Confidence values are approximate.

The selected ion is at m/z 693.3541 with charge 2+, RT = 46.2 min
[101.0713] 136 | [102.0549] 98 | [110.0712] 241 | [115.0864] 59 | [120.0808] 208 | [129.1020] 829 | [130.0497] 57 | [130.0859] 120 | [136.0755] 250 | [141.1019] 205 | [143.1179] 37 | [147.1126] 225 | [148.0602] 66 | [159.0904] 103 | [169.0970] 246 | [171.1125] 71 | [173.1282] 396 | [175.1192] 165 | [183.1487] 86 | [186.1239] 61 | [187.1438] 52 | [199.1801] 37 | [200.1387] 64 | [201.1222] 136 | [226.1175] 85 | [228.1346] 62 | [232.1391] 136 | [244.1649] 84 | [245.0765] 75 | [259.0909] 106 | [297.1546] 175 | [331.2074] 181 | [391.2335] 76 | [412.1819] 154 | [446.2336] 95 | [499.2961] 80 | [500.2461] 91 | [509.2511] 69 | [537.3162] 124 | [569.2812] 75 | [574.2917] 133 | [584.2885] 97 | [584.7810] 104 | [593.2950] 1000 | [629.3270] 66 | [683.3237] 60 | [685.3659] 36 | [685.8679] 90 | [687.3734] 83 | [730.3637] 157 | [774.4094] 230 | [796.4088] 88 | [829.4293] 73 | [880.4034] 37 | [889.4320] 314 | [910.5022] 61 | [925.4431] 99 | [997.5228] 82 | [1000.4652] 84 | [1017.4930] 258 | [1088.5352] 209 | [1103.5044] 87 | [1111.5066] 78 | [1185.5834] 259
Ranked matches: {"SLPAQDSLQDVGR": "firm"}
PTMs: none | Intensity explained: 53% | Cleavages seen: 11 of 12 | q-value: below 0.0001
Fragment ions:
[101.0713] 136 Q immonium | [102.0549] 98 unknown | [110.0712] 241 unknown | [115.0864] 59 unknown | [120.0808] 208 unknown | [129.1020] 829 unknown | [130.0497] 57 unknown | [130.0859] 120 unknown | [136.0755] 250 unknown | [141.1019] 205 internal-PA-CO | [143.1179] 37 unknown | [147.1126] 225 unknown | [148.0602] 66 unknown | [159.0904] 103 unknown | [169.0970] 246 internal-PA | [171.1125] 71 unknown | [173.1282] 396 a2 | [175.1192] 165 y1 | [183.1487] 86 unknown | [186.1239] 61 unknown | [187.1438] 52 unknown | [199.1801] 37 unknown | [200.1387] 64 unknown | [201.1222] 136 b2 | [226.1175] 85 unknown | [228.1346] 62 unknown | [232.1391] 136 y2 | [244.1649] 84 unknown | [245.0765] 75 unknown | [259.0909] 106 unknown | [297.1546] 175 internal-PAQ | [331.2074] 181 y3 | [391.2335] 76 unknown | [412.1819] 154 internal-PAQD | [446.2336] 95 y4 | [499.2961] 80 unknown | [500.2461] 91 y9-H2O^2+ | [509.2511] 69 y9^2+ | [537.3162] 124 unknown | [569.2812] 75 unknown | [574.2917] 133 y5 | [584.2885] 97 y11-H2O^2+ | [584.7810] 104 y11-NH3^2+ | [593.2950] 1000 y11^2+ | [629.3270] 66 unknown | [683.3237] 60 unknown | [685.3659] 36 unknown | [685.8679] 90 unknown | [687.3734] 83 y6 | [730.3637] 157 unknown | [774.4094] 230 y7 | [796.4088] 88 unknown | [829.4293] 73 unknown | [880.4034] 37 unknown | [889.4320] 314 y8 | [910.5022] 61 unknown | [925.4431] 99 unknown | [997.5228] 82 unknown | [1000.4652] 84 y9-NH3 | [1017.4930] 258 y9 | [1088.5352] 209 y10 | [1103.5044] 87 unknown | [1111.5066] 78 unknown | [1185.5834] 259 y11
Probably co-isolated: FGNHINLEADEE (2+), giving y1 148.0602, b5 569.2812, b6 683.3237, b7 796.4088, b8 925.4431, b10 1111.5066

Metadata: The sample is from Nasonia vitripennis. enzyme=trypsin. Acquisition instrument: Q Exactive HF.